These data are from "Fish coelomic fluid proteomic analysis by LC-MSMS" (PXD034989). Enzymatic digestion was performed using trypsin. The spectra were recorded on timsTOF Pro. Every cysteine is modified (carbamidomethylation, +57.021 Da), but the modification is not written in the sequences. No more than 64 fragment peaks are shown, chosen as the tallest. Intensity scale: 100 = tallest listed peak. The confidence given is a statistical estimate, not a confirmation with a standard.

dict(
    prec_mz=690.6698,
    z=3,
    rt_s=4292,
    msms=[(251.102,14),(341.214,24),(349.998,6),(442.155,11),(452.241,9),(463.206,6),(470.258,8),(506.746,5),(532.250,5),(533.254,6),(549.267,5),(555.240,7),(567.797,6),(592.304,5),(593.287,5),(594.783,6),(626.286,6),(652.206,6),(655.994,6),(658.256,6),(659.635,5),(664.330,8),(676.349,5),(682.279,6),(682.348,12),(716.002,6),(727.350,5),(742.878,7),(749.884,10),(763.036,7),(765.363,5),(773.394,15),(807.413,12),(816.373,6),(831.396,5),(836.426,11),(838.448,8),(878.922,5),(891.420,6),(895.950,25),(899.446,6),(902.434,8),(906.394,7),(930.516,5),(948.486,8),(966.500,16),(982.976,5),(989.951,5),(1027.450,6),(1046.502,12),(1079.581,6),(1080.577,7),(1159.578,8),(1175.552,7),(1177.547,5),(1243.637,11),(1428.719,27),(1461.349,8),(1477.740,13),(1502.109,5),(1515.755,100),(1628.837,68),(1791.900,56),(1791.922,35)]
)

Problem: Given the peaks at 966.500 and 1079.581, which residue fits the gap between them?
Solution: Between the peaks lies a gap of 113.081, matching leucine or isoleucine (L/I), for which the residue mass is 113.084.

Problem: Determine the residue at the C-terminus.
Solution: Lysine, K.

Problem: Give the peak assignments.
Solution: y(12)+ at 1515.755 | y(13)+ at 1628.837 | y(14)+ at 1791.900 | y(11)+ at 1428.719 | y(3)+ at 341.214 | y(8)+ at 966.500 | a(2)+ at 251.102 | y(6)+ at 682.348 | b(3)+ at 442.155 | y(12)-NH3++ at 749.884 | y(4)+ at 470.258 | y(6)-H2O+ at 664.330 | y(7)+ at 838.448 | y(8)-H2O+ at 948.486 | b(4)+ at 555.240 | y(9)+ 13C at 1080.577 | y(9)+ at 1079.581

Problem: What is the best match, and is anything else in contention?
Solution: DYYISWYLQRPDEPPK
ID confidence: confident